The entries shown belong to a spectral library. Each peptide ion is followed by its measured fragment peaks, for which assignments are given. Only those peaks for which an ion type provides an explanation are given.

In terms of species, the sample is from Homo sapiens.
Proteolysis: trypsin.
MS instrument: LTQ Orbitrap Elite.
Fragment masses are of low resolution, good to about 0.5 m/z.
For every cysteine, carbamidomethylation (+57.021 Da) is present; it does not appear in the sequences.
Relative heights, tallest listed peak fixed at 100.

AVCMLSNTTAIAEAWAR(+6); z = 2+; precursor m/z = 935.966
709.38  100 [y6], 822.46  67 [y7], 1296.71  54 [y12], 1162.58  53 [b11], 638.30  40 [y5],
994.66  35 [y9], 851.07  31 [y15++], 1209.66  31 [y11], 1144.58  30 [b11-H2O], 1095.59  29 [y10],
1233.68  27 [b12], 509.22  25 [y4], 1619.81  25 [b15], 893.57  24 [y8], 1278.75  23 [y12-H2O],
1049.59  21 [b10], 877.42  21 [b8], 1279.77  20 [y12-H2O M+1], 1362.53  20 [b13], 1031.50  20 [b10-H2O],
575.29  19 [b5], 438.19  18 [y3], 1433.73  16 [b14], 1297.76  15 [y12 M+1]
Conf.: near certain, 99%

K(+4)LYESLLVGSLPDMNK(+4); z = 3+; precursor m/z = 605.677
595.81  100 [y11++], 851.60  41 [b7], 539.01  34 [b10-H2O++ or y10++], 476.13  25 [b8++], 865.55  22 [y8],
473.92  21 [y9-H2O++], 482.93  21 [y9++], 738.46  21 [b6], 704.36  20 [y6-NH3 or y13++], 504.64  18 [b9++],
590.32  15 [y5-H2O], 808.52  13 [y7], 950.62  13 [b8], 396.22  12 [y3], 1076.64  11 [b10-H2O],
721.34  10 [y6], 852.57  10 [b7 M+1], 701.41  8 [b13-H2O++], 791.44  7 [y7-NH3]
Conf.: near certain, 99%

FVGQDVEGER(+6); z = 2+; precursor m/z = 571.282
562.71  100 [prec-H2O++], 895.37  99 [y8], 896.37  36 [y8 M+1], 219.05  28 [a2], 710.34  18 [y6],
247.07  16 [b2], 496.21  13 [y4], 497.97  9 [y9++], 367.14  9 [y3], 595.26  9 [y5],
448.28  7 [y8++], 711.33  6 [y6 M+1], 432.08  5 [b4], 646.24  5 [b6], 838.41  4 [y7],
878.33  4 [y8-NH3]
Conf.: near certain, 99%

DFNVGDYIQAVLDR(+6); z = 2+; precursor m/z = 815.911
1155.78  100 [y10], 409.45  35 [y3], 707.64  30 [y6], 1222.80  26 [b11], 794.55  25 [b7-NH3],
476.28  24 [b4], 793.41  23 [b7-H2O], 377.27  22 [b3], 448.47  19 [a4], 508.49  19 [y4],
1156.84  18 [y10 M+1], 1098.68  14 [y9], 1123.69  10 [b10], 1035.64  10 [b9-NH3], 1223.80  10 [b11 M+1],
1335.85  10 [b12]
Conf.: near certain, 99%

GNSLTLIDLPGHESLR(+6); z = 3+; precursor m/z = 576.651
678.98  100 [y12++], 779.10  51 [y14++], 457.79  47 [y8++], 735.47  36 [y13++], 628.34  29 [y11++],
770.11  22 [y14-H2O++], 515.22  17 [y9++], 401.28  15 [y7++], 796.46  9 [b8-H2O], 354.10  7 [b4-H2O]
Conf.: near certain, 99%